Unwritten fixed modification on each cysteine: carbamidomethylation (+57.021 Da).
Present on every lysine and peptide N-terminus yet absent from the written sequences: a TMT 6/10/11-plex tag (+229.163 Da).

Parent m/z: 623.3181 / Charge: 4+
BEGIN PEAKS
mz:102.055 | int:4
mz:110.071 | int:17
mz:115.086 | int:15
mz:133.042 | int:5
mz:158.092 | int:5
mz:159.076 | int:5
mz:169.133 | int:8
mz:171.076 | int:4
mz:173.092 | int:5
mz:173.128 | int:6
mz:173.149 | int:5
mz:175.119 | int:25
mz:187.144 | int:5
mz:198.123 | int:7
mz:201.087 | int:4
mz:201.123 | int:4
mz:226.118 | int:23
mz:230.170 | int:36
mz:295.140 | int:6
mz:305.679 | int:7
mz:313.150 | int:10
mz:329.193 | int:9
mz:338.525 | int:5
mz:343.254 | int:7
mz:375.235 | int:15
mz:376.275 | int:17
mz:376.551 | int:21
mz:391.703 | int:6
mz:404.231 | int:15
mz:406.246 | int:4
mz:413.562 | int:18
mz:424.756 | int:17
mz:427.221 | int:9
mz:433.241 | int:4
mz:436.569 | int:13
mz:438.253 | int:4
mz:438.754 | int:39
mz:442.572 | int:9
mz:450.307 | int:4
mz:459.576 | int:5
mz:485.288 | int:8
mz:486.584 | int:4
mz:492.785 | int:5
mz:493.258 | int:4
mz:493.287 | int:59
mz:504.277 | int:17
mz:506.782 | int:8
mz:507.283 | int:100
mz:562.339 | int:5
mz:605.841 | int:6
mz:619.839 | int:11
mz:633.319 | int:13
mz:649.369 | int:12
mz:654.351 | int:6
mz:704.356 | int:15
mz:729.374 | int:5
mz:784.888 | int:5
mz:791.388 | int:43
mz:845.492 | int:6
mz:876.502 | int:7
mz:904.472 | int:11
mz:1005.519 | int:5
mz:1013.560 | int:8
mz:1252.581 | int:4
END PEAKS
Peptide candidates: {"KCEHPQSCTLSAEESIR": "99%"}
Modifications: only the fixed ones | Precursor error: +1.0 ppm | Cleavages seen: 12 of 16 | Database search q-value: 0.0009 | Source protein: Integrin beta-like protein 1 (ITGBL1, O95965) | Protein positions: 309-325 | Species: Homo sapiens | Residues whose order the peaks leave open: K1-E3, P5-Q6, S15-I16
Interpreted peaks: 175.12 y1 | 375.24 y3 | 504.28 y4 | 633.32 y5 | 704.36 y6 | 791.39 y7 | 904.47 y8 | 1005.52 y9 | 1252.58 y11 | 876.50 b3 | 438.75 b3(2+) | 1013.56 b4 | 507.28 b4(2+) | 338.53 b4(3+) | 619.84 b6(2+) | 413.56 b6(3+) | 442.57 b7(3+) | 158.09 y1-NH3 | 654.35 b7-H2O(2+) | 784.89 b9-H2O(2+) | 159.08 internal-SA | 173.09 internal-AE-CO | 173.13 internal-LS-CO | 198.12 internal-PQ-CO | 201.09 internal-AE | 201.12 internal-LS | 226.12 internal-PQ | 295.14 internal-PQS-H2O | 313.15 internal-PQS | 102.06 Imm-E | 110.07 Imm-H | 133.04 Imm-C(cam) | 230.17 whole tag

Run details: Source species: Homo sapiens. The sample: run type: fraction series; material: corneal stroma tissue (surgical lenticule); clinical group: myopia; tmt channels: low myopia (3 pools) and high myopia (3 pools); fraction: fraction 5. Protease: trypsin. For these measurements the instrument was Q Exactive and fragmentation was done by HCD.